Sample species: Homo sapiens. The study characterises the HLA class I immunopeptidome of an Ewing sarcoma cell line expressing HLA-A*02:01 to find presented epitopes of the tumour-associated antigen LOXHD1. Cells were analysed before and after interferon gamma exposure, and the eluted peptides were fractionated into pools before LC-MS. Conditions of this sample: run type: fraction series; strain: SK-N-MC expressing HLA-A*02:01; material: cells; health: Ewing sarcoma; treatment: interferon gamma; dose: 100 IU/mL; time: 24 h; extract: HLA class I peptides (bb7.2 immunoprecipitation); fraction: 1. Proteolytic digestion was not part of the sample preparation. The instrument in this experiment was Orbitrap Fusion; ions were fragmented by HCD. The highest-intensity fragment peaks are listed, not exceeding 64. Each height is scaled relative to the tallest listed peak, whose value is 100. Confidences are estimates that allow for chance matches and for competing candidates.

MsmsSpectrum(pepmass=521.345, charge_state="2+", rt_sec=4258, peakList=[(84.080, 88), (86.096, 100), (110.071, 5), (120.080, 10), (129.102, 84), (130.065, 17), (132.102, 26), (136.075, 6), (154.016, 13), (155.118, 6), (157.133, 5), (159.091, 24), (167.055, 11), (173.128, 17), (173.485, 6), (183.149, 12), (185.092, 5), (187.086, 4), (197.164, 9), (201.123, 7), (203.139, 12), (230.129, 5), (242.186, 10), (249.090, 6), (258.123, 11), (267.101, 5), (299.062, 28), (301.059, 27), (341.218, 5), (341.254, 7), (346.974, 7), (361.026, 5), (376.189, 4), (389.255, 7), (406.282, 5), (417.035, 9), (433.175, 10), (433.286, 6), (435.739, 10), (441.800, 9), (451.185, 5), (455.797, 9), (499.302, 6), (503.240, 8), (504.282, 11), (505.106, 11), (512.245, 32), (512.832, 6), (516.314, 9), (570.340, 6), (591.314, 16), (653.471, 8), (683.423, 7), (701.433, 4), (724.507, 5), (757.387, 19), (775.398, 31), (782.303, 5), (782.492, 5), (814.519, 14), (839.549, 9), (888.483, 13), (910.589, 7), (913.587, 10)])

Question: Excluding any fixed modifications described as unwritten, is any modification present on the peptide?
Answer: The answer is no.

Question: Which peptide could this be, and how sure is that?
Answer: KVIKIAWAL
Certainty: 99%

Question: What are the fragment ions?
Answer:
imm. K-NH3 84.08
imm. L/I 86.10
y1 132.10
imm. W 159.09
y2 203.14
b3 341.25
b8(2+) 455.80
internal KIAW 499.30
parent-NH3(2+) 512.83
b6 653.47
y6 701.43
y7 814.52
b7 839.55
b8 910.59
y8 913.59

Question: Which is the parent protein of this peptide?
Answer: SR-related and CTD-associated factor 8 (SCAF8, Q9UPN6), residues 542 to 550.

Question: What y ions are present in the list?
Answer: y1, y2, y6, y7 and y8.